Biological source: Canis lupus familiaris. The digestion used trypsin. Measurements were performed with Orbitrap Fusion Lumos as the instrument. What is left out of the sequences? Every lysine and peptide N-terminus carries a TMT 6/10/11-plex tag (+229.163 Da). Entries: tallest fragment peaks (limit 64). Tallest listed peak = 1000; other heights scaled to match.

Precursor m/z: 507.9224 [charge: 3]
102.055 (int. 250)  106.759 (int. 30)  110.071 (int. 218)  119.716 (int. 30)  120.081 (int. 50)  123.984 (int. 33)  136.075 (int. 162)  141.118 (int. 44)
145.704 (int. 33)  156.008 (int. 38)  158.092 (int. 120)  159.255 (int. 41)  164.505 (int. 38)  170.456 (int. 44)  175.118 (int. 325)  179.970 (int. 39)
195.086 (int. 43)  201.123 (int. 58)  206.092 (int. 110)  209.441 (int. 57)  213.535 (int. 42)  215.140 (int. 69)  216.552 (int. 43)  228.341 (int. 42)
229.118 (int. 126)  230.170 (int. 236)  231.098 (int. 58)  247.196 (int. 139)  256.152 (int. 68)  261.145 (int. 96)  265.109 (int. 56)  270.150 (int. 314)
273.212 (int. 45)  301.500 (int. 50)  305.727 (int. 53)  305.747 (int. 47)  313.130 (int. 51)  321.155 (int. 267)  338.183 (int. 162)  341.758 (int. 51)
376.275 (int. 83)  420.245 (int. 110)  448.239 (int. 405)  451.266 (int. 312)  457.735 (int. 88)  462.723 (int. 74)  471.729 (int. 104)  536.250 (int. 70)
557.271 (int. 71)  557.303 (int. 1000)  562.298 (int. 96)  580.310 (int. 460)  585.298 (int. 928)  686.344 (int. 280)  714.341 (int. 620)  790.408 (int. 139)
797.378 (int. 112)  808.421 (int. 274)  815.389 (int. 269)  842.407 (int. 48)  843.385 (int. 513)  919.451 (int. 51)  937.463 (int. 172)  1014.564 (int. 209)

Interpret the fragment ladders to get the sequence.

Neutral precursor mass: 1520.745 Da, from m/z 507.9224 at charge 3+.

y ions: C-terminus first, starting mass water plus a proton (19.018):
y1 175.118: +156.100 = R
y2 338.183: +163.065 = Y
y3 451.266: +113.083 = L/I
y4 580.310: +129.044 = E
y6 808.421: +228.111 = maybe D + L/I, or E + V, or M + P; order not shown
y7 937.463: +129.042 = E
Delta (MH+ - last y): 584.29 = a stretch that the mass alone does not identify

b ladder as read from the N-terminus, with a proton (1.007) as the base:
b ion 448.239: +447.232 = maybe A + M(+15.99), or M + S, after taking off the terminal +229.16; order not shown
b ion 585.298: +137.059 = H
b ion 714.341: +129.043 = E
b ion 843.385: +129.044 = E

Between the cleavages of b 843.385 and y 580.310, by the precursor mass: 99.06 = V

Sequence with mass gaps: <gap 447.232>HEEVELYR. I and L are not distinguished.

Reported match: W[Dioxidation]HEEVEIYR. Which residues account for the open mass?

- [TMT6plex]-W[Dioxidation]: calculated 447.232, observed 447.232
Its calculated mass is 1520.746 Da, and the precursor gives 1520.745.

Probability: 90%
Peaks accounted for: 557.303 -> a2, 585.298 -> b2, 714.341 -> b3, 843.385 -> b4, 580.310 -> y4, 448.239 -> b1, 175.118 -> y1, 451.266 -> y3, 686.344 -> a3, 808.421 -> y6, 815.389 -> a4, 321.155 -> y2-NH3, 102.055 -> immonium E, 230.170 -> whole tag, 110.071 -> immonium H, 937.463 -> y7, 136.075 -> immonium Y, 338.183 -> y2, 790.408 -> y6-H2O, 229.118 -> int EV, 158.092 -> y1-NH3, 420.245 -> a1, 471.729 -> b5++, 562.298 -> y4-H2O, 462.723 -> b5-H2O++, 536.250 -> b6++, 201.123 -> int EV-CO, 919.451 -> y7-H2O